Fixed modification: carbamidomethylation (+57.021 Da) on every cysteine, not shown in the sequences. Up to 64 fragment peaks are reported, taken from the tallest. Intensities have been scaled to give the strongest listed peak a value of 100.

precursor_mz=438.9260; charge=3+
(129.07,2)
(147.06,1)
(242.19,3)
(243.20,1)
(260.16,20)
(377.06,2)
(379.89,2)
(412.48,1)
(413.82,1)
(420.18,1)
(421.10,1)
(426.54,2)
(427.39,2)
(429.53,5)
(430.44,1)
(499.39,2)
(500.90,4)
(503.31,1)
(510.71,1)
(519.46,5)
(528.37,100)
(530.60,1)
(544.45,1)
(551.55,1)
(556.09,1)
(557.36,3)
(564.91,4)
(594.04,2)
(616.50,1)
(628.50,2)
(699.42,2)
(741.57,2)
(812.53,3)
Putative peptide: GEKLEAAIKDLK (prob. 99%)
PTMs: none; Formula: C58H103N15O19; Calculated mass: 1313.7555 Da; Precursor mass error: +0.5 ppm; Explained intensity: 80%; Bond coverage: 6 of 11; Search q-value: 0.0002; Source protein: Phosphoglycerate kinase (pgk, A6QF82); Position in protein: 97-108; Precursor neutral mass: 1313.756 Da
Explained peaks: 242.19 y2-H2O, 260.16 y2, 379.89 y7^2+, 500.90 y9^2+, 519.46 b10-H2O^2+, 528.37 b10^2+, 557.36 b5, 564.91 y10^2+, 699.42 b7, 812.53 b8

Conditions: The origin of the sample is Staphylococcus aureus subsp. aureus str. Newman. Digestion was done with trypsin. Fragmented using CID. Expect fragment mass errors of up to 0.5 m/z.